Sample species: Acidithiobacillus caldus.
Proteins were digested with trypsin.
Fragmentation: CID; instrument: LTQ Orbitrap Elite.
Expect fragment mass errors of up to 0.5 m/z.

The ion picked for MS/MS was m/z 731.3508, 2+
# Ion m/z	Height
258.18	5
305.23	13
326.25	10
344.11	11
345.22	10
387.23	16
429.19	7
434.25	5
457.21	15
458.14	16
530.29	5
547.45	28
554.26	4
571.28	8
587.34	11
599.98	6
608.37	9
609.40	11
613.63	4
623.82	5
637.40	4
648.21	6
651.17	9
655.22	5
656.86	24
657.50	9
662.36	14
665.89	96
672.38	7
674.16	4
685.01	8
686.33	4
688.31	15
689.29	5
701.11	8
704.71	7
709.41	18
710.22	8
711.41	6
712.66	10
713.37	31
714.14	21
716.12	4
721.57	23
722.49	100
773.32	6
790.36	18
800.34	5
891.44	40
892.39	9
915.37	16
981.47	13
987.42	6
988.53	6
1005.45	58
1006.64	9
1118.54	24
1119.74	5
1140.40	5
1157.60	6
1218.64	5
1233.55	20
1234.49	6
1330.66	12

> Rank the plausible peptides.
MPDLNTQDLESAK
Conf.: confident

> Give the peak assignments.
722.49	precursor-H2O²⁺
665.89	y12²⁺
1005.45	y9
891.44	y8
547.45	y5
1118.54	y10
656.86	y12-H2O²⁺
1233.55	y11
790.36	y7
915.37	b8
457.21	b4
662.36	y6
305.23	y3
1330.66	y12
344.11	b3
326.25	b3-H2O
892.39	y8 isotope
1006.64	y9 isotope
608.37	y11-H2O²⁺
571.28	b5
672.38	b6
429.19	a4
987.42	y9-H2O
1157.60	b10
773.32	y7-NH3
1234.49	y11 isotope
1140.40	b10-NH3
434.25	y4
1119.74	y10 isotope
530.29	y5-NH3
800.34	b7
655.22	b6-NH3
554.26	b5-NH3